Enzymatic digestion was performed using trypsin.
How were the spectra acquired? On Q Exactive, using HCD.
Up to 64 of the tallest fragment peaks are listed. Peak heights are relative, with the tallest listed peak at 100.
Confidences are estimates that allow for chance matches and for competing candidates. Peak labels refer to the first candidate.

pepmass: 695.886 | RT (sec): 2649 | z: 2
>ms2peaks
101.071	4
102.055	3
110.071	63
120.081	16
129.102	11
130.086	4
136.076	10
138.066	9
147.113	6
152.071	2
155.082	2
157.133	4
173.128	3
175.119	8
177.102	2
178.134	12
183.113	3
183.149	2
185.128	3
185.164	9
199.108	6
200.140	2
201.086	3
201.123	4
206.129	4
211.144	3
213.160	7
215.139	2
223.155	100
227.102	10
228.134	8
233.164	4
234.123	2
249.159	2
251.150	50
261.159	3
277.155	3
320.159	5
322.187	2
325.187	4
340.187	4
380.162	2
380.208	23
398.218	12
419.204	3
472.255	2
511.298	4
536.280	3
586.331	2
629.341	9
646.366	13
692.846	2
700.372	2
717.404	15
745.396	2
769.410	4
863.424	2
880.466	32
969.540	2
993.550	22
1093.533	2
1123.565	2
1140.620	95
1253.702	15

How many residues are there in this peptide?
11 amino acid residues.

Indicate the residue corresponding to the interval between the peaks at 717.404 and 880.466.
Delta = 163.062; match: tyrosine (Y) (residue mass 163.063).

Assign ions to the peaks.
- 175.119: y1 +R
- 322.187: y2 +F
- 646.366: y5 +PLN
- 717.404: y6 +A
- 880.466: y7 +Y
- 993.550: y8 +I
- 1140.620: y9 +F
- 1253.702: y10 +I
- 251.150: b2 +HI
- 398.218: b3 +F
- 511.298: b4 +I
- 745.396: b6 +YA
- 419.204: y3-NH3
- 629.341: y5-NH3
- 700.372: y6-NH3
- 380.208: b3-H2O
- 223.155: a2
- 183.149: internal PL-CO
- 200.140: internal LN-CO
- 211.144: internal PL
- 228.134: internal LN
- 233.164: internal IF-CO
- 249.159: internal IY-CO
- 261.159: internal IF
- 277.155: internal IY
- 325.187: internal PLN
- 472.255: internal PLNF
- 110.071: immonium H
- 120.081: immonium F
- 136.076: immonium Y

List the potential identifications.
HIFIYAPLNFR
Estimated confidence: high

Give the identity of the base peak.
Assignment for m/z 223.155: a2, i.e. the first 2 residues (HI), charge 1+, minus CO.

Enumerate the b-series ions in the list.
b2, b3, b4 and b6.

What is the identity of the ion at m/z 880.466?
What appears at m/z 880.466 is y7, namely the last 7 residues (YAPLNFR), charge 1+.